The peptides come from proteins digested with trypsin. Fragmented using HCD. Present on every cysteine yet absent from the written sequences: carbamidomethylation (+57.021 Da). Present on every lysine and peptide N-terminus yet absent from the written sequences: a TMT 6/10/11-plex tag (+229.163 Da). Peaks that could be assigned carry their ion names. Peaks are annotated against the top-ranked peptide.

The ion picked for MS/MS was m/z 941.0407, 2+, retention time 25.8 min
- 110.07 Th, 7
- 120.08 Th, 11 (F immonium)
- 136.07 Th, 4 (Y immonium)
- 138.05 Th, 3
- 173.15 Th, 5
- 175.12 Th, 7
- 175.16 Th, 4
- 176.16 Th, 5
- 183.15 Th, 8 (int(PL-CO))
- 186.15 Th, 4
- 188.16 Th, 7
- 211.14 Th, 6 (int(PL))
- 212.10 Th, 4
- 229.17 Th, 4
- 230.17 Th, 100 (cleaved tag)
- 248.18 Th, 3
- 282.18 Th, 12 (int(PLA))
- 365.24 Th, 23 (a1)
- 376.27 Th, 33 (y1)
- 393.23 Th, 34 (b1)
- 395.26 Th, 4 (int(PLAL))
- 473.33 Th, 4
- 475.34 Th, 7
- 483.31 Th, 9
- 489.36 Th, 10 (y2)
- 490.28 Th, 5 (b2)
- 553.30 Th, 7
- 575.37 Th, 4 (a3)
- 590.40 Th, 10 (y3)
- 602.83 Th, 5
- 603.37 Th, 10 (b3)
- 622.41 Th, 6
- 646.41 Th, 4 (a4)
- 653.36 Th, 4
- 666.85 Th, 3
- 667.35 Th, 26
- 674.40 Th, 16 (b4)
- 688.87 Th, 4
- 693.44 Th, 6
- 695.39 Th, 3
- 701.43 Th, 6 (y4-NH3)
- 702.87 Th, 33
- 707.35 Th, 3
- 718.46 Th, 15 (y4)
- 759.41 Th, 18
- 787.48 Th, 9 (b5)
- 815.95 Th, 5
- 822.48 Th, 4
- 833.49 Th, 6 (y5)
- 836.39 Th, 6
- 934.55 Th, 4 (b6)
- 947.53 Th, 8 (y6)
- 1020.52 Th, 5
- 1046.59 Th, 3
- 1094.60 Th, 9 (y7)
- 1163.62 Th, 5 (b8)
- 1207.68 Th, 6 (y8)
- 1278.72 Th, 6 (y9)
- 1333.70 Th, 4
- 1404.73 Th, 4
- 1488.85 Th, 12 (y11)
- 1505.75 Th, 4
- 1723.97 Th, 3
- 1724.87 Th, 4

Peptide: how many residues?
Length: 12 residues.

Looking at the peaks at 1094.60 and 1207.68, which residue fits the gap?
The residue matching the gap of 113.08 is leucine or isoleucine (L/I), residue mass 113.08.

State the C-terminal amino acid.
The residue is lysine (K).

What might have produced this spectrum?
YPLALFNDQTLK (0.99)

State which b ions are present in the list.
b1, b2, b3, b4, b5, b6 and b8.

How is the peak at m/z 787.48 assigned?
The peak at m/z 787.48 is assigned to b5, which represents the first 5 residues (YPLAL), charge 1+.

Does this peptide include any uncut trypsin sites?
Zero.